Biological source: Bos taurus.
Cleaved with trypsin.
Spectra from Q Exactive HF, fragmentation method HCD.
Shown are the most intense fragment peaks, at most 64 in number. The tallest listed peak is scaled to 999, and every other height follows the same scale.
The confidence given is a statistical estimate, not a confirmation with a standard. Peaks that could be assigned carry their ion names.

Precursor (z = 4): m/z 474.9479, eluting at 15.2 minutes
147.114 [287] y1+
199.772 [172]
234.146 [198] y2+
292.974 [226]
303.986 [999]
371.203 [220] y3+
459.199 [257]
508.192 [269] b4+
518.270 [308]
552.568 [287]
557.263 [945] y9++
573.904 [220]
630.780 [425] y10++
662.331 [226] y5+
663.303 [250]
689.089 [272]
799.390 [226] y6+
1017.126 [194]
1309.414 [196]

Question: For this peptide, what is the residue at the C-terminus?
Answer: Lysine (K).

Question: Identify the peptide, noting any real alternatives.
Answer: {"LC[+57.0215]SM[+15.9949]EM[+15.9949]GQEHQYHSK": "99%"}

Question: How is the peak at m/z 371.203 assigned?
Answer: You are looking at y3+ at m/z 371.203, which corresponds to the last 3 residues (HSK), charge 1+.

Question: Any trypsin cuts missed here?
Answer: No site was missed.

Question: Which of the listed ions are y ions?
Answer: y1, y2, y3, y5, y6, y9 and y10.